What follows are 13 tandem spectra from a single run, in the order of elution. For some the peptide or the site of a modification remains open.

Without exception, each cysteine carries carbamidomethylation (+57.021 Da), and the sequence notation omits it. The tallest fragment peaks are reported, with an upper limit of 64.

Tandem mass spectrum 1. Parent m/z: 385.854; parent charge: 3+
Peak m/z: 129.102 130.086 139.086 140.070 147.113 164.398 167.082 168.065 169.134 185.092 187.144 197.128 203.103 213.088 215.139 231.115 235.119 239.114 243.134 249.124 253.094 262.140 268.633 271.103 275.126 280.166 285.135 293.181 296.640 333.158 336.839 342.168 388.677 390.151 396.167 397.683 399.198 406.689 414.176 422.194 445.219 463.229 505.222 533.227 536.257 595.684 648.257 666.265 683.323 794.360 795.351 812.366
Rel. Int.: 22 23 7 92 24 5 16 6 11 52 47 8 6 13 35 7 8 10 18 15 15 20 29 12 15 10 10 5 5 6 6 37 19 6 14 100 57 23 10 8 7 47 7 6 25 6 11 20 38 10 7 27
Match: no confident match

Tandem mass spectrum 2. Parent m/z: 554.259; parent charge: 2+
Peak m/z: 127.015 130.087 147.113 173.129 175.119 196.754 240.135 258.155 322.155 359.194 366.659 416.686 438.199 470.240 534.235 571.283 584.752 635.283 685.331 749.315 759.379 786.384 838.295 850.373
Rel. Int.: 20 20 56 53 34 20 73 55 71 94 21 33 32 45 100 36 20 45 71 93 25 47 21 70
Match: GSLTNTPDM(ox)R
Confidence: 95%
Close rivals: none
Mods: oxidation on M9
Elemental formula: C43H74N14O18S
Stretches of unproven order: G1-L3, P7-D8
Annotation: y1+ at 175.119, b3-H2O+ at 240.135, y2-CH4SO+ at 258.155, y2+ at 322.155, b4+ at 359.194, y7-H2O++ at 416.686, y4-CH4SO+ at 470.240, y4+ at 534.235, y5-CH4SO+ at 571.283, y5+ at 635.283, y6-CH4SO+ at 685.331, y7+ at 850.373

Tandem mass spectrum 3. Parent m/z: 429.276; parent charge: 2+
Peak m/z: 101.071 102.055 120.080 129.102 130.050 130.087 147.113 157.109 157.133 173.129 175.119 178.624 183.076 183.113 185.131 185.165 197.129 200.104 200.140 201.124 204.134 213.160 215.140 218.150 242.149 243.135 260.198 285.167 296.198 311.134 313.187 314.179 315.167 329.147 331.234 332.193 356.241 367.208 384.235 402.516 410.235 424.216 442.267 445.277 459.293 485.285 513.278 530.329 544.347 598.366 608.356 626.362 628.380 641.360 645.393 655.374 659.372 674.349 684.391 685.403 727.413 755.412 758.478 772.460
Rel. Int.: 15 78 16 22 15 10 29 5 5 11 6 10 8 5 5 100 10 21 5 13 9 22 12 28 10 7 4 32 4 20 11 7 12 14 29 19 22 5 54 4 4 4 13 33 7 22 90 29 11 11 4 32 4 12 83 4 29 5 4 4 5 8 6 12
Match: VITVIQGK
Confidence: 98%
Close rivals: none
Mods: none
Elemental formula: C39H72N10O11
Stretches of unproven order: none
Annotation: imm(Q) at 101.071, y1-H2O+ at 129.102, y1-NH3+ at 130.087, y1+ at 147.113, a2+ at 185.165, y2+ at 204.134, b2+ at 213.160, b3-H2O+ at 296.198, y3-NH3+ at 315.167, y3+ at 332.193, int(TVIQ) at 442.267, y4+ at 445.277, y5+ at 544.347, y6+ at 645.393, y7+ at 758.478
Looks chimeric with: RQVELEAQLAK (3+, m/z 428.91): y2+ at 218.150, b2+ at 285.167, y3+ at 331.234, b3+ at 384.235, y4+ at 459.293, b4+ at 513.278, y5+ at 530.329, b5+ at 626.362, y6+ at 659.372, y7+ at 772.460

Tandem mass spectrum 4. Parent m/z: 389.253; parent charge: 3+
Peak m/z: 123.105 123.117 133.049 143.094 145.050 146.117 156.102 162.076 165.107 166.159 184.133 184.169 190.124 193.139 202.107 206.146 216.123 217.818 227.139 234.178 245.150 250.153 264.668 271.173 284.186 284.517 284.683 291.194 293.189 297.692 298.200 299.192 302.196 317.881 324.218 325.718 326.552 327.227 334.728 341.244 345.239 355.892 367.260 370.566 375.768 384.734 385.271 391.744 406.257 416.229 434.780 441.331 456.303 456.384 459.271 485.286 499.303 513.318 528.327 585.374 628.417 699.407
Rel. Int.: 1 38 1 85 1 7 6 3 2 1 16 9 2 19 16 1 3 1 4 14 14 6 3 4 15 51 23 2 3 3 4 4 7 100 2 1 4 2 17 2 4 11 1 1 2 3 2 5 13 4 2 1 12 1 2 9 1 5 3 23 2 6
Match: not identified

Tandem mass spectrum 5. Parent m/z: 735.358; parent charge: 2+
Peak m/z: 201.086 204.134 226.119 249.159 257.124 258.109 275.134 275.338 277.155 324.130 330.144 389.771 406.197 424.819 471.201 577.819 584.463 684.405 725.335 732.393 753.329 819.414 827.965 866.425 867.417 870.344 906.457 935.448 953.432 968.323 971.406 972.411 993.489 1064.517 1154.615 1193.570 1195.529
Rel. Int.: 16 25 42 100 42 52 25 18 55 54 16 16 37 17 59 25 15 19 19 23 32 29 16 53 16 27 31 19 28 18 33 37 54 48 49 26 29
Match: LYEASSSDSNLVGK
Confidence: 95%
Close rivals: none
Mods: none
Elemental formula: C62H100N16O25
Stretches of unproven order: L1-Y2, D8-V12, G13-K14
Annotation: y2+ at 204.134, a2+ at 249.159, b2+ at 277.155, b3+ at 406.197, y7+ at 732.393, y8+ at 819.414, y9+ at 906.457, y10+ at 993.489, y11+ at 1064.517, y12+ at 1193.570

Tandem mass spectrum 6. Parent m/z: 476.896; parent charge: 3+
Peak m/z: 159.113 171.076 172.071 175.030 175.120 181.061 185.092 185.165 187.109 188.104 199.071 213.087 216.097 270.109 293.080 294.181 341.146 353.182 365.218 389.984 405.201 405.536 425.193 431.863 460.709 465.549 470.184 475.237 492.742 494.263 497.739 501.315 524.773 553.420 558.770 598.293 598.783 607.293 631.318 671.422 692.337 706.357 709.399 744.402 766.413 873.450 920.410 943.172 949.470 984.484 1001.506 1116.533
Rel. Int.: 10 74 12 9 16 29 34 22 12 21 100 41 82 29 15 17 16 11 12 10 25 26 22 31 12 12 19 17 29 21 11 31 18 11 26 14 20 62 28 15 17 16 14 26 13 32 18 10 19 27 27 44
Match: TNPDQELHEAFK
Confidence: 99%
Close rivals: none
Mods: none
Elemental formula: C62H93N17O22
Stretches of unproven order: T1-N2, F11-K12
Annotation: int(PD-CO) at 185.092, a2+ at 188.104, b2-NH3+ at 199.071, int(PD) at 213.087, b2+ at 216.097, y2+ at 294.181, int(PDQ) at 341.146, y3+ at 365.218, y10+++ at 405.201, y10+++ M+1 at 405.536, y8-NH3++ at 492.742, y4+ at 494.263, y9++ at 558.770, y10-H2O++ at 598.293, y10-NH3++ at 598.783, y10++ at 607.293, y5+ at 631.318, y6+ at 744.402, y7+ at 873.450, y8-NH3+ at 984.484, y8+ at 1001.506, y9+ at 1116.533

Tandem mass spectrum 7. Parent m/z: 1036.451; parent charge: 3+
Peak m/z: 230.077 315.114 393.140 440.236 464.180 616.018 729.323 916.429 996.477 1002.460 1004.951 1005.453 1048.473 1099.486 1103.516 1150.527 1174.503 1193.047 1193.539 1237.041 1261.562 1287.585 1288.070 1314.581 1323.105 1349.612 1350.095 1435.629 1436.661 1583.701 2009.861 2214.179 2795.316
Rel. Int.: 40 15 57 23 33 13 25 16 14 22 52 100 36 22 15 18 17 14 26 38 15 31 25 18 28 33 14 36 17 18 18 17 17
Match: NDYAATSSTTSPGSNAFSSSATSSVSSDHQR
Confidence: 90%
Close rivals: none
Mods: none
Elemental formula: C124H191N39O55
Stretches of unproven order: N1-D2, A5-S7, S8-T10, P12-F17, S20-A21, S23-V25, S26-D28, H29-R31
Annotation: b2+ at 230.077, b3+ at 393.140, y3+ at 440.236, b4+ at 464.180, y6+ at 729.323, y9+ at 1002.460, y20++ at 1004.951, y20++ M+1 at 1005.453, y21++ at 1048.473, y10+ at 1103.516, y24++ at 1193.047, y24++ M+1 at 1193.539, y12+ at 1261.562, y28-NH3++ at 1349.612, y14+ at 1435.629

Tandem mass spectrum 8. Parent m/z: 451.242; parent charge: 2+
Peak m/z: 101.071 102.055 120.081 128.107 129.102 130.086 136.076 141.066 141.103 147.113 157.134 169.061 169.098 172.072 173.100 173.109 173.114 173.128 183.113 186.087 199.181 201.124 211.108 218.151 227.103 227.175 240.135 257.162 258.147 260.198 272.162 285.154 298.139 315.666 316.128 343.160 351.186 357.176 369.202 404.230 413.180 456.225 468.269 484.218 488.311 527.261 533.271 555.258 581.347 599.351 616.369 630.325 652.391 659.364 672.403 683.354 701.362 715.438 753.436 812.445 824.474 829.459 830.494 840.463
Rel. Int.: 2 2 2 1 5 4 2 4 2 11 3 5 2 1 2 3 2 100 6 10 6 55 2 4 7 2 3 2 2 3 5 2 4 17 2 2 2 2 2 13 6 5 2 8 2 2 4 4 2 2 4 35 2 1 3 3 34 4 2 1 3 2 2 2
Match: SLAPEWAK
Confidence: 95%
Close rivals: none
Mods: none
Elemental formula: C42H64N10O12
Stretches of unproven order: S1-L2
Annotation: imm(E) at 102.055, y1-H2O+ at 129.102, y1-NH3+ at 130.086, int(AP-CO) at 141.103, y1+ at 147.113, int(AP) at 169.098, a2+ at 173.128, b2-H2O+ at 183.113, b2+ at 201.124, y2+ at 218.151, int(PE) at 227.103, b3+ at 272.162, int(APE) at 298.139, y5++ at 315.666, int(EW) at 316.128, y6++ at 351.186, y3+ at 404.230, int(PEW) at 413.180, int(APEW) at 484.218, y4+ at 533.271, y5+ at 630.325, y6-H2O+ at 683.354, y6+ at 701.362

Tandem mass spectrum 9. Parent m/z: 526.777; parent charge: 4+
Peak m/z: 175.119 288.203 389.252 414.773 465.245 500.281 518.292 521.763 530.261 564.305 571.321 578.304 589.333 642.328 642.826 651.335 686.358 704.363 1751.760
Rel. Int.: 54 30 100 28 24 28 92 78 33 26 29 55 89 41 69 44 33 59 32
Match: QHLQTTVHNLEVDAETLR
Confidence: 90%
Close rivals: none
Mods: none
Elemental formula: C89H146N28O31
Stretches of unproven order: Q1-N9, L10-E11
Annotation: y1+ at 175.119, y2+ at 288.203, y3+ at 389.252, y4-H2O+ at 500.281, y4+ at 518.292, b9-NH3++ at 521.763, b9++ at 530.261, y5-H2O+ at 571.321, b10-NH3++ at 578.304, y5+ at 589.333, b11-H2O++ at 642.328, b11-NH3++ at 642.826, b11++ at 651.335, y6-H2O+ at 686.358, y6+ at 704.363

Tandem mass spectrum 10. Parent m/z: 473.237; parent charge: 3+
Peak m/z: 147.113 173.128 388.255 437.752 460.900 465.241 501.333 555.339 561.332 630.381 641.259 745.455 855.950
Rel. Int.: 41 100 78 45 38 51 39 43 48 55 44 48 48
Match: AAGNDDPFEIAAVK
Confidence: 90%
Close rivals: none
Mods: none
Elemental formula: C62H96N16O22
Stretches of unproven order: A1-D6, A11-V13
Annotation: y1+ at 147.113, y4+ at 388.255, y8++ at 437.752, y5+ at 501.333, y6+ at 630.381, b7+ at 641.259

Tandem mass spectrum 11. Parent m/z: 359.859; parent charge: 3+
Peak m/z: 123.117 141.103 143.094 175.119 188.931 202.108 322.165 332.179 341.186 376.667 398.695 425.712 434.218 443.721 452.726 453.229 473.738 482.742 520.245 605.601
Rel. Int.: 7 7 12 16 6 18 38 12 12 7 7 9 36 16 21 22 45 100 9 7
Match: unidentified

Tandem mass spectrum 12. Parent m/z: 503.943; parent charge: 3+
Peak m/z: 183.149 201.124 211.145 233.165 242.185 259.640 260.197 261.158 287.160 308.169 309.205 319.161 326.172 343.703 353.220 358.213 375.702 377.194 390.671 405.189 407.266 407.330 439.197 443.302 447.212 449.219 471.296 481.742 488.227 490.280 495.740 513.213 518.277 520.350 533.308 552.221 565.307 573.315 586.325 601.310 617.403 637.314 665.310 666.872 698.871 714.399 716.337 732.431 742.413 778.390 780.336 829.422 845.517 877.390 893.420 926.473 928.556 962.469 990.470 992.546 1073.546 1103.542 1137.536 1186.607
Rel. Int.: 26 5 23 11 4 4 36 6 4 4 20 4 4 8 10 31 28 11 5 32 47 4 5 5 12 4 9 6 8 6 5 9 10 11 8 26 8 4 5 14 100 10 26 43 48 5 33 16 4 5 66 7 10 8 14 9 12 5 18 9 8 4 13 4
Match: M(ox)VSFNINAPFIIK
Confidence: 25%
Close rivals: another sequence or form (75%)
Annotation: y2-H2O+ at 242.185, y2+ at 260.197, y5++ at 309.205, int(PFI) at 358.213, int(PFII) at 471.296, y4+ at 520.350, y5+ at 617.403, b8-CH4SO+ at 829.422, b8+ at 893.420, b9-CH4SO+ at 926.473, b9+ at 990.470, b10-CH4SO+ at 1073.546, b10+ at 1137.536

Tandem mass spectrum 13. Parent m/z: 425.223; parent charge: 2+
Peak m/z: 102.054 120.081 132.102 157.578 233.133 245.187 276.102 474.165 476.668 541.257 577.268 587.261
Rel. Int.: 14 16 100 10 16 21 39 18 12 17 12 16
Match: GAM(ox)ISELL
Confidence: 65%
Close rivals: another sequence or form (35%)
Annotation: imm(E) at 102.054, y1+ at 132.102, y2+ at 245.187, b3+ at 276.102, b6-H2O+ at 587.261

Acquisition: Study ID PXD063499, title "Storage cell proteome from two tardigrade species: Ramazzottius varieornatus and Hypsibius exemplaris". The study covers Ramazzottius varieornatus and Hypsibius exemplaris. Protease used: trypsin. The measurements used Orbitrap Exploris 480 as the mass spectrometer and HCD for fragmentation.